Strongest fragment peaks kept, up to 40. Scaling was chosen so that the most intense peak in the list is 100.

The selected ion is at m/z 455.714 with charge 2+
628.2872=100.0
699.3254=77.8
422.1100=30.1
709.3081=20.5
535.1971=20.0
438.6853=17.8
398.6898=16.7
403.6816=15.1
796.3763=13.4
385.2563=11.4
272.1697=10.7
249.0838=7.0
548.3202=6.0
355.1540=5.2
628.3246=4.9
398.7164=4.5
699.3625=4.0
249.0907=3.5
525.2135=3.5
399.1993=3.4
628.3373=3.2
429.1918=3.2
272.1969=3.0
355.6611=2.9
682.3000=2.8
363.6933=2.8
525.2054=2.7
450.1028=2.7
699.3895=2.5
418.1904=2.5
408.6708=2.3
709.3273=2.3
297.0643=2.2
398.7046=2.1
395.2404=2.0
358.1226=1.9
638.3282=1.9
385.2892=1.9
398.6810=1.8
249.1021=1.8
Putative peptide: NPAY[+79.9663]IPR [almost certain, 99%]
Modifications: phosphorylation on Y4 | Formula: C38H60N11O13P | Monoisotopic mass: 909.4110 Da | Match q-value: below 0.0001 | Organism: Homo sapiens | Precursor neutral mass: 909.413 Da | Order not shown by the fragments: P6-R7
Peak annotations:
628.29	y4
699.33	y5
398.69	y6^2
796.38	y6
385.26	y3
272.17	y2
525.21	int. PAY[+79.9663]I
682.30	y5-NH3

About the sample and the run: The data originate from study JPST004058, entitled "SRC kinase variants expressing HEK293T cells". The sample was prepared from Homo sapiens. Recorded for this sample: strain: HEK293T; material: cell lysate; extract: TiO2 phosphopeptide enrichment. The protein sample was treated with trypsin for digestion.